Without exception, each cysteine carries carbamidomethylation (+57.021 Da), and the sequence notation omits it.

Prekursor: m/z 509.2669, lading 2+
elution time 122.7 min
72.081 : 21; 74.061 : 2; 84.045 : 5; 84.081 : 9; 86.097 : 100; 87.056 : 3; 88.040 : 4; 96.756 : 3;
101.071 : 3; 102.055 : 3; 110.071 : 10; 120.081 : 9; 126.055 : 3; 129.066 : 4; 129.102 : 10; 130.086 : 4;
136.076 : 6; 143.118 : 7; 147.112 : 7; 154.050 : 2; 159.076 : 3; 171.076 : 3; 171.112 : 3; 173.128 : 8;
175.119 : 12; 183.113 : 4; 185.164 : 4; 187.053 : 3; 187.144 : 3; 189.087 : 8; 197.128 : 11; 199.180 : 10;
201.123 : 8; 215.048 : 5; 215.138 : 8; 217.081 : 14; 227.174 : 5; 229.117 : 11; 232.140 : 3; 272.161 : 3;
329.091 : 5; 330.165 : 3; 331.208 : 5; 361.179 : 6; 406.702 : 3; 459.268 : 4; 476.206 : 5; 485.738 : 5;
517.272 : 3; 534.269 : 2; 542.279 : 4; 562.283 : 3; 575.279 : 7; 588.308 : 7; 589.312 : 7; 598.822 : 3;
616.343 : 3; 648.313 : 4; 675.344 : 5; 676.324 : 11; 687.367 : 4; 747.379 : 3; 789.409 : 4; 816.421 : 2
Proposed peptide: LDITVDEGR
Reliability: 90%
Other contenders: -
Modified residues: none | Formula: C42H72N12O17 | Precursor error: +5.3 ppm | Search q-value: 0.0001 | Neutral mass: 1016.519 Da
Ions assigned: 175.119 is y1, 232.140 is y2, 361.179 is y3, 476.206 is y4, 575.279 is y5, 676.324 is y6, 789.409 is y7, 229.117 is b2, 201.123 is a2, 187.144 is int. IT-28, 197.128 is int. IT-18, 215.138 is int. IT, 330.165 is int. DIT, 72.081 is V immonium, 74.061 is T immonium, 84.045 is E-18 immonium, 86.097 is L/I immonium, 88.040 is D immonium, 102.055 is E immonium

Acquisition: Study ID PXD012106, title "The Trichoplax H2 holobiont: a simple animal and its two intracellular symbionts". The sample analysed here came from Trichoplax sp. H2. Experimental condition: material: whole animals. Digested with trypsin. The measurements used Q Exactive as the mass spectrometer and HCD for fragmentation.